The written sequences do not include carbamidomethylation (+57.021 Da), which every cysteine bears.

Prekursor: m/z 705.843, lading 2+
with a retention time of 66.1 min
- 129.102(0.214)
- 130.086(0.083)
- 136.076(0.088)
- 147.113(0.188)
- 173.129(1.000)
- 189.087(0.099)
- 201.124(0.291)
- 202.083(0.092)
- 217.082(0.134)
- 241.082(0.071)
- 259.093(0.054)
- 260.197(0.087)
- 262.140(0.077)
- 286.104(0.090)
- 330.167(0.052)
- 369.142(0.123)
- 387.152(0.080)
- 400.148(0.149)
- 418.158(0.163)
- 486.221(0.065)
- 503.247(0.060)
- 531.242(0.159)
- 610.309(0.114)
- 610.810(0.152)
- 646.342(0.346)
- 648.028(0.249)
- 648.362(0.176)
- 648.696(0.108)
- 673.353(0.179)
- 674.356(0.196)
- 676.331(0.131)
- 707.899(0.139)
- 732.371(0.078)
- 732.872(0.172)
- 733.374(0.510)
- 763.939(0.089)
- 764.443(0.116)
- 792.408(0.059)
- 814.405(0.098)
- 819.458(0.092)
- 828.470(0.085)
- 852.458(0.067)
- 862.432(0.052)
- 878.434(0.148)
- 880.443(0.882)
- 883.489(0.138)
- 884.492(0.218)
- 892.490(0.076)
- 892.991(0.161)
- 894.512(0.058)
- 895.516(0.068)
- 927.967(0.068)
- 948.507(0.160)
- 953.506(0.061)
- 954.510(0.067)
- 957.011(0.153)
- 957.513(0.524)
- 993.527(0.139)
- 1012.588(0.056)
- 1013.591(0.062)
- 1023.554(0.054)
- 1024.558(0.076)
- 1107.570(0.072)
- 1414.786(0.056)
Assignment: DTSNIFSPSDSLK
Match probability: 0.99
Modified residues: none
Elemental formula: C60H95N15O24
Theoretical neutral mass: 1409.6674 Da
Explained intensity: 35%
Backbone bonds with an ion: 8 of 12
Order not shown by the fragments: D1-T2, P8-S11
Matched peaks: 147.113 (y1), 260.197 (y2), 646.342 (y6), 733.374 (y7), 880.443 (y8), 993.527 (y9), 1107.570 (y10), 217.082 (b2), 418.158 (b4), 531.242 (b5), 129.102 (y1-H2O), 130.086 (y1-NH3), 862.432 (y8-H2O), 286.104 (b3-H2O), 400.148 (b4-H2O), 189.087 (a2), 503.247 (a5), 387.152 (SPSD internal)

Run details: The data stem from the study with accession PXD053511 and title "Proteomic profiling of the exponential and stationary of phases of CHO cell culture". Organism of origin: Cricetulus griseus. Recorded for this sample: strain: CHO-K1GS (non-antibody producing); material: cell pellet; medium: CD FortiCHO with 4 mM L-glutamine; treatment: cycloheximide before harvest; dose: 100 µg/ml for 5 min; time: 96 h (exponential phase). The digest was prepared with trypsin. These are HCD spectra acquired on Orbitrap Eclipse.